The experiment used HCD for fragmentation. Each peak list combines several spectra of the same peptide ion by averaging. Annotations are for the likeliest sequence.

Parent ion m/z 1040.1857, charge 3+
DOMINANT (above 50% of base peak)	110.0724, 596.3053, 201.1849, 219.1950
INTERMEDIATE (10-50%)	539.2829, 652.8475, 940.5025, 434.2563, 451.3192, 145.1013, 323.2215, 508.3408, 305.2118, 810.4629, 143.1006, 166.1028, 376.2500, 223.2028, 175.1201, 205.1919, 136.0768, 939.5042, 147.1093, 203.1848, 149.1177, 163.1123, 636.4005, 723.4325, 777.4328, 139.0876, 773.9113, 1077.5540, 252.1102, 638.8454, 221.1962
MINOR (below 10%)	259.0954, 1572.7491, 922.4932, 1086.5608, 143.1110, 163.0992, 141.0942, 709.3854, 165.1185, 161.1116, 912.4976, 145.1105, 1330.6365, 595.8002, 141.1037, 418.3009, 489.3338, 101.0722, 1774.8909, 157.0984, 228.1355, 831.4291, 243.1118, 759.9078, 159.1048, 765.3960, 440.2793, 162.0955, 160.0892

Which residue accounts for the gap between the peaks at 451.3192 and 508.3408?
The match is glycine (G): gap 57.0216, residue mass 57.0215.

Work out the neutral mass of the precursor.
Applying (m/z − 1.00728) × 3 yields 3117.535 Da.

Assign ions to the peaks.
451.32 y1 +K[iTRAQ8plex]
508.34 y2 +G
636.40 y4 +GA
723.43 y5 +S
810.46 y6 +S
939.50 y7 +E
1086.56 y8 +F
1330.64 y10 +ED
1572.75 y13 +GGQ
434.26 b1 +[iTRAQ8plex]-E
777.43 b4 +IET
940.50 b5 +Y
1077.55 b6 +H
539.28 b6^2+
596.31 b7^2+ +N
652.85 b8^2+ +L
709.39 b9^2+ +L
773.91 b10^2+ +E
922.49 b5-H2O
765.40 b10-NH3^2+
912.50 a5
228.14 int(NL)
243.11 int(GGQ)
252.11 int(HN)
101.07 Q immonium
110.07 H immonium
136.08 Y immonium
305.21 whole tag

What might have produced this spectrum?
1) [iTRAQ8plex]-EIETYHNLLEGGQEDFESSGAGK[iTRAQ8plex]	very strong, 99%